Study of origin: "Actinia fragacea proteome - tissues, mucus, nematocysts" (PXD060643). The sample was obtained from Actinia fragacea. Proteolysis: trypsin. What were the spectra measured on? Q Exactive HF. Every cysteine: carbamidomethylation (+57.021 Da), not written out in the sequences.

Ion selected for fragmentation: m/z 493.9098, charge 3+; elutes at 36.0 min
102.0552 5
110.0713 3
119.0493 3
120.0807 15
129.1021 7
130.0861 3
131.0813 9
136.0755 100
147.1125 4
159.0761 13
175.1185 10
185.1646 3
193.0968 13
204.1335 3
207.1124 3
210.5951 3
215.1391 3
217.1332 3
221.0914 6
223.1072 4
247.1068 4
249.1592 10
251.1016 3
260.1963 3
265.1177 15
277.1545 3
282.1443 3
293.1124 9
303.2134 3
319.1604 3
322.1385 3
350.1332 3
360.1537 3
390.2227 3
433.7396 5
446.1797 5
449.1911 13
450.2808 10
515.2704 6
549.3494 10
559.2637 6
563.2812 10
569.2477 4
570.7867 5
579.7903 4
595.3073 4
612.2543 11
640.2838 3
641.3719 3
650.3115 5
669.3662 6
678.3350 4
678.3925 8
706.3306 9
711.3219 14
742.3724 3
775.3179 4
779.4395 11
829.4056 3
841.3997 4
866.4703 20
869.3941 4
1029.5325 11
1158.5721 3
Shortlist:
1) TGYEYSTEVFKR, probability 99%
Formula: C67H98N16O22
Precursor error: +2.3 ppm
Matched intensity: 63%
Bonds covered: 10 of 11
Precursor neutral mass: 1478.708 Da
Order not shown by the fragments: T1-G2
Interpreted peaks:
| m/z | ion |
|---|---|
| 102.0552 | imm. E |
| 120.0807 | imm. F |
| 131.0813 | a2 |
| 136.0755 | imm. Y |
| 159.0761 | b2 |
| 175.1185 | y1 |
| 193.0968 | int. GY-CO |
| 217.1332 | y3-NH3++ |
| 221.0914 | int. GY |
| 223.1072 | int. YS-CO |
| 251.1016 | int. YS |
| 265.1177 | int. YE-CO |
| 293.1124 | int. YE |
| 303.2134 | y2 |
| 322.1385 | b3 |
| 350.1332 | int. GYE |
| 390.2227 | y6++ |
| 433.7396 | y7++ |
| 450.2808 | y3 |
| 515.2704 | y8++ |
| 549.3494 | y4 |
| 570.7867 | y9-H2O++ |
| 579.7903 | y9++ |
| 678.3925 | y5 |
| 779.4395 | y6 |
| 866.4703 | y7 |
| 1029.5325 | y8 |
| 1158.5721 | y9 |